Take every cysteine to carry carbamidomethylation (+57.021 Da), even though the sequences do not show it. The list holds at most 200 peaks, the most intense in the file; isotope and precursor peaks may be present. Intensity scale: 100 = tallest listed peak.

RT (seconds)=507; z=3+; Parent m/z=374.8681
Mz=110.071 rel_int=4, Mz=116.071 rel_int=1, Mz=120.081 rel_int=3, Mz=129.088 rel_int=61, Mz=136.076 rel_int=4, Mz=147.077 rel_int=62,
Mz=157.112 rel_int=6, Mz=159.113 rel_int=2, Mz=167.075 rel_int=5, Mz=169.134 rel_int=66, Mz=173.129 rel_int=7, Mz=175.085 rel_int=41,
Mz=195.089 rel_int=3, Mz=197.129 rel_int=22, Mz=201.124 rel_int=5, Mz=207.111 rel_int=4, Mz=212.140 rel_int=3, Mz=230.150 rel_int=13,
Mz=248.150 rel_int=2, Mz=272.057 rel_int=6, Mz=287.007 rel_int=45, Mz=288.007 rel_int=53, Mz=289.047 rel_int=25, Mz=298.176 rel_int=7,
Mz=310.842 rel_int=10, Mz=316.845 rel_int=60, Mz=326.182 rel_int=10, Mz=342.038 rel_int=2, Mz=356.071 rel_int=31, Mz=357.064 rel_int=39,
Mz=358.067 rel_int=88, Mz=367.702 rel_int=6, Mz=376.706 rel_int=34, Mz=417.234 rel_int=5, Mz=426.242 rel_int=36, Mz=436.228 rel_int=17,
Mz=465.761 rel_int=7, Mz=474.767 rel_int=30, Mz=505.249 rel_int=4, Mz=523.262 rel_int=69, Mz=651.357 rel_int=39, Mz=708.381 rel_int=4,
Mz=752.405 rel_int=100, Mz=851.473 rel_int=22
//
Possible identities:
1. SSPVTKSFNR	99%
Modified residues: none | Elemental formula: C48H79N15O16 | Calculated monoisotopic mass: 1121.5829 Da | Precursor mass error: -0.4 ppm | Share of listed intensity explained: 59% | Cleavages seen: 6 of 9 | Observed mass: 1121.582 Da | Termini: one end was not made by the enzyme
Annotation: 120.081 is imm(F), 147.077 is a2, 169.134 is int. PV-CO, 173.129 is int. VT-CO, 197.129 is int. PV, 201.124 is int. VT, 212.140 is int. TK-H2O, 230.150 is int. TK, 298.176 is int. PVT, 316.845 is y8 3+, 326.182 is y5 2+, 367.702 is y6-H2O 2+, 376.706 is y6 2+, 417.234 is y7-H2O 2+, 426.242 is y7 2+, 436.228 is y3, 465.761 is y8-H2O 2+, 474.767 is y8 2+, 505.249 is y4-H2O, 523.262 is y4, 651.357 is y5, 752.405 is y6, 851.473 is y7

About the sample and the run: Species sampled: Homo sapiens. Conditions of this sample: material: amniotic fluid. Proteolytic enzyme: trypsin. Spectra were acquired on Orbitrap Exploris 480.